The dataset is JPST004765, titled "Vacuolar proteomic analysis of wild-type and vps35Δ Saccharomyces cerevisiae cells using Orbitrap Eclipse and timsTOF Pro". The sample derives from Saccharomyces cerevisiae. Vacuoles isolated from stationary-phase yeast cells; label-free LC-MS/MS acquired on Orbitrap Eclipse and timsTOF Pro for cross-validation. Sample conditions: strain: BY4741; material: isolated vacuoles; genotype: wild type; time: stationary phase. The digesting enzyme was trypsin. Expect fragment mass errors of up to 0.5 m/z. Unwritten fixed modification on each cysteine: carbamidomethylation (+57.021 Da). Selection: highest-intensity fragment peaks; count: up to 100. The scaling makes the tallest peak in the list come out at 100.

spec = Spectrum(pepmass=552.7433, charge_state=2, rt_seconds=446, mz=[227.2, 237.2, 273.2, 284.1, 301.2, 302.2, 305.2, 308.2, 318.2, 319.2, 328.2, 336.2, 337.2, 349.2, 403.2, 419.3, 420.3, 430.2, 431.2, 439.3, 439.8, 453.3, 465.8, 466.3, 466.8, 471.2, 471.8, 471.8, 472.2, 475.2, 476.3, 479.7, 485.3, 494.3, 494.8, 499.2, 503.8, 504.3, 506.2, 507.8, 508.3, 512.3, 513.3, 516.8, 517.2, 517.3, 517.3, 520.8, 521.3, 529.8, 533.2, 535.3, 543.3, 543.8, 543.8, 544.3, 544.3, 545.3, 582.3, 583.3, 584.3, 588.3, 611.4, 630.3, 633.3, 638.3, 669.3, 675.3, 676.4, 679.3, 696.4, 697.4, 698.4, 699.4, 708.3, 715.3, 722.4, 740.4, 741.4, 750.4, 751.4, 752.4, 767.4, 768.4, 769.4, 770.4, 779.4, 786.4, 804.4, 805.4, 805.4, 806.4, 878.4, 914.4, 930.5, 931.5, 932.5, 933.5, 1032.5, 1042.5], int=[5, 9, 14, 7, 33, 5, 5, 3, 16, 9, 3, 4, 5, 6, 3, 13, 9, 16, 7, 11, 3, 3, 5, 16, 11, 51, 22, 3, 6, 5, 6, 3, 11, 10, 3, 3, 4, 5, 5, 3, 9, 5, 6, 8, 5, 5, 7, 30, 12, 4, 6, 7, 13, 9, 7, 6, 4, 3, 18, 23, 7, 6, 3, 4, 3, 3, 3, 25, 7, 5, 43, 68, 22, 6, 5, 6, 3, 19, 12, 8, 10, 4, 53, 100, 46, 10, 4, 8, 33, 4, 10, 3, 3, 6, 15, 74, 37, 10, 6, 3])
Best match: YHESLM[Oxidation]THA (0.90)
PTMs: oxidation on M6; Formula: C47H69N13O16S; Precursor mass error: +1.3 ppm; Intensity explained: 20%; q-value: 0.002; Order not shown by the fragments: none
Explained peaks: 227.2 = y2; 273.2 = a2; 301.2 = b2; 328.2 = y3; 430.2 = b3; 471.2 = y8^2+; 475.2 = y4; 499.2 = b4-H2O; 508.3 = b8^2+; 517.3 = b4; 543.8 = parent-H2O^2+; 588.3 = y5; 630.3 = b5; 675.3 = y6; 676.4 = y6 M+1; 786.4 = y7-H2O; 804.4 = y7; 805.4 = y7 M+1; 878.4 = b7